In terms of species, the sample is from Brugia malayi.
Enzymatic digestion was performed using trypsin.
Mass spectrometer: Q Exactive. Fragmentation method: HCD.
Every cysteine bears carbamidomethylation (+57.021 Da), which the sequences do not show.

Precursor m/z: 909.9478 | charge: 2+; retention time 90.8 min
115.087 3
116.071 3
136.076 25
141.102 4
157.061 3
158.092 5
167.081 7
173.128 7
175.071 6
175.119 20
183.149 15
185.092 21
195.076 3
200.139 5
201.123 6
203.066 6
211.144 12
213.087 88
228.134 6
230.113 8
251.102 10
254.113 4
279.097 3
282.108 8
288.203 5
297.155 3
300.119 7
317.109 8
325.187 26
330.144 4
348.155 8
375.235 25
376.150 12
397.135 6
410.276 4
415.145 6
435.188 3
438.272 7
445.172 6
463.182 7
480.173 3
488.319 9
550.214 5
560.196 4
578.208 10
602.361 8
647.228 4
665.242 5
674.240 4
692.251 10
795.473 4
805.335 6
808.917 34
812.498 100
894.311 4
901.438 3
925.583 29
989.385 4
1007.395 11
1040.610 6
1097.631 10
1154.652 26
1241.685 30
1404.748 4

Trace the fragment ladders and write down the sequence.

Precursor m/z 909.9478, charge 2+, neutral mass 1817.881 Da.

From the C-terminus, the y series, with water plus one proton (19.018) as its origin:
y1 175.119: +156.101 = R
y2 288.203: +113.084 = L/I
y3 375.235: +87.032 = S
y4 488.319: +113.084 = L/I
y5 602.361: +114.042 = N
y7 812.498: +210.137 = maybe L/I + P; order not shown
y8 925.583: +113.085 = L/I
y9 1040.610: +115.027 = D
y10 1097.631: +57.021 = G
y11 1154.652: +57.021 = G
y12 1241.685: +87.033 = S
y13 1404.748: +163.063 = Y
From the last y ion to the intact peptide (MH+): 414.14 = an unread stretch

Take a proton (1.007) as the start and read the b series from the N-terminus:
b2 203.066: +202.059 = maybe A + M, or D + S; order not shown
b3 300.119: +97.053 = P
b4 415.145: +115.026 = D
b5 578.208: +163.063 = Y
b6 665.242: +87.034 = S
b? 894.311: +229.069 = maybe D + N; order not shown
b? 1007.395: +113.084 = L/I

What the steps support is <202.059>PDYSGGDL<210.137>NLSLR; they leave the rest open. Any L could be I.

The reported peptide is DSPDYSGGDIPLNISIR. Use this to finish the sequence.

- DS: calculated 202.059, observed 202.059
- PL: calculated 210.137, observed 210.137
The whole peptide comes to 1817.880 Da, against 1817.881 measured.

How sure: high, 99%
Ions assigned: 812.498 is y7 | 213.087 is PD internal | 808.917 is y15²⁺ | 1241.685 is y12 | 925.583 is y8 | 1154.652 is y11 | 325.187 is PLN internal | 375.235 is y3 | 136.076 is imm. Y | 185.092 is SP internal | 175.119 is y1 | 183.149 is IP-CO internal | 376.150 is PDY internal | 211.144 is IP internal | 1007.395 is b10 | 251.102 is YS internal | 578.208 is b5 | 1097.631 is y10 | 488.319 is y4 | 317.109 is SGGD internal | 282.108 is b3-H2O | 602.361 is y5 | 463.182 is SPDY internal | 173.128 is IS-CO internal | 167.081 is SP-H2O internal | 438.272 is IPLN internal | 300.119 is b3 | 175.071 is a2 | 415.145 is b4 | 201.123 is IS internal | 1040.610 is y9 | 228.134 is LN internal | 397.135 is b4-H2O | 203.066 is b2 | 200.139 is LN-CO internal | 550.214 is a5 | 158.092 is y1-NH3 | 288.203 is y2 | 665.242 is b6 | 1404.748 is y13 | 647.228 is b6-H2O | 795.473 is y7-NH3 | 560.196 is b5-H2O | 894.311 is b9 | 989.385 is b10-H2O | 901.438 is precursor-NH3²⁺ | 279.097 is DY internal